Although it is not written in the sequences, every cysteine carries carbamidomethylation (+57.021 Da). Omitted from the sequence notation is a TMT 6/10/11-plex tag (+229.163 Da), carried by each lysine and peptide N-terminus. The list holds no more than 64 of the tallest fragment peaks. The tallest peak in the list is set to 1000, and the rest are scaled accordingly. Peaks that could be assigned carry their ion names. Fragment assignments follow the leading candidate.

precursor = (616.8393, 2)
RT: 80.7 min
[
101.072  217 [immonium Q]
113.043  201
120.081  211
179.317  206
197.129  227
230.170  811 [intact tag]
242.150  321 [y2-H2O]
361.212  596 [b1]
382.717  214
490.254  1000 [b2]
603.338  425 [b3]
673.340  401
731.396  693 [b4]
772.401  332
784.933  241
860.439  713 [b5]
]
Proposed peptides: {"MEIQEIQL": "favoured", "MELQEIQL": "outside chance"}
The I/L forms fit the peaks equally well.
Observed mass: 1231.664 Da

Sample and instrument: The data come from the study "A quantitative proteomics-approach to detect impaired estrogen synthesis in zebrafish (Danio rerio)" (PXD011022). Sample origin: Danio rerio. Sample details: material: liver; time: 21 days exposure. Proteins were digested with trypsin. The mass spectrometer was Q Exactive.